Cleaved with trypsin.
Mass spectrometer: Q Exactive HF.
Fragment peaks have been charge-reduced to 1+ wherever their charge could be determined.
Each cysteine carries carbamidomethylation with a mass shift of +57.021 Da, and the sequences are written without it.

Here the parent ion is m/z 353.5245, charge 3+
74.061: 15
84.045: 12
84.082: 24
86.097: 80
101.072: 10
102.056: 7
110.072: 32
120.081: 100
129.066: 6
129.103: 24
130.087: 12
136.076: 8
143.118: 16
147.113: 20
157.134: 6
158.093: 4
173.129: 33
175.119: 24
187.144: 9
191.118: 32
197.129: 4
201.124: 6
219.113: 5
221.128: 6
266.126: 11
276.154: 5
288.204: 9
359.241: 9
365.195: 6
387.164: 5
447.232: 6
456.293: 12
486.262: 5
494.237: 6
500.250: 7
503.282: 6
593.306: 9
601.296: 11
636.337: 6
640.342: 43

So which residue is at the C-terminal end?
Residue: lysine (K).

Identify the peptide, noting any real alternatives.
AFTVHQVEK
Assignment confidence: 0.99

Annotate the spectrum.
- y1, 147.11
- y1++, 74.06
- y2, 276.15
- y4, 503.28
- y5, 640.34
- b2, 219.11
- y1-H2O, 129.10
- y1-NH3, 130.09
- a2, 191.12
- internal TV-CO, 173.13
- internal TV, 201.12
- internal HQ, 266.13
- internal VHQ, 365.20
- internal HQVE, 494.24
- imm(E-H2O), 84.05
- imm(K-NH3), 84.08
- imm(Q), 101.07
- imm(E), 102.06
- imm(H), 110.07
- imm(F), 120.08

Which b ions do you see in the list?
b2.